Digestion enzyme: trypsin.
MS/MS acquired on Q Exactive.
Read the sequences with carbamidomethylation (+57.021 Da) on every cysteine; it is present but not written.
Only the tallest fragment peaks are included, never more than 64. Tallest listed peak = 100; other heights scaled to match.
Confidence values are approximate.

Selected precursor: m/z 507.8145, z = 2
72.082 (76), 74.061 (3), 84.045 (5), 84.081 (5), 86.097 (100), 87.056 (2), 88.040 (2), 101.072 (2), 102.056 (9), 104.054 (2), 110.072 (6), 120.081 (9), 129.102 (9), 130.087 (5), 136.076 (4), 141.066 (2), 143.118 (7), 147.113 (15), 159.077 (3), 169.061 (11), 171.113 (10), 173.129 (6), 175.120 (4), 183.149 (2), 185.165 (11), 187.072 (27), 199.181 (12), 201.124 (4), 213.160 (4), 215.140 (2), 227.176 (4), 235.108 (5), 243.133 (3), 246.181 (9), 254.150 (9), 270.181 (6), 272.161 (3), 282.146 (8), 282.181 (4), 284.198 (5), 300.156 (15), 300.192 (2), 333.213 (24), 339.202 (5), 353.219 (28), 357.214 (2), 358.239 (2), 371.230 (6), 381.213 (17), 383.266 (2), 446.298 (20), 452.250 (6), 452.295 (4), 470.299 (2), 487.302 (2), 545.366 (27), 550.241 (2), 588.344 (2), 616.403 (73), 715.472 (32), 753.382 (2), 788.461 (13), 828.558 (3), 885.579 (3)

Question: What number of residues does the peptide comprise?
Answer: Residue count: 10.

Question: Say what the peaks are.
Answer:
147.113,y1 +K
246.181,y2 +V
333.213,y3 +S
446.298,y4 +I
545.366,y5 +V
616.403,y6 +A
715.472,y7 +V
358.239,y7(2+)
828.558,y8 +L
885.579,y9 +G
187.072,b2 +EG
300.156,b3 +L
129.102,y1-H2O
130.087,y1-NH3
300.192,y6-NH3(2+)
169.061,b2-H2O
282.146,b3-H2O
381.213,b4-H2O
452.250,b5-H2O
102.056,a1
159.077,a2
272.161,a3
143.118,int(GL-CO)
171.113,int(GL)
173.129,int(IS-CO)
185.165,int(LV-CO)
201.124,int(IS)
213.160,int(LV)
270.181,int(GLV)
284.198,int(LVA)
371.230,int(AVIS)
383.266,int(LVAV)
72.082,immonium V
84.045,immonium E-H2O
84.081,immonium K-NH3
86.097,immonium L/I

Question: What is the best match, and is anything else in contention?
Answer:
* EGLVAVISVK (very high)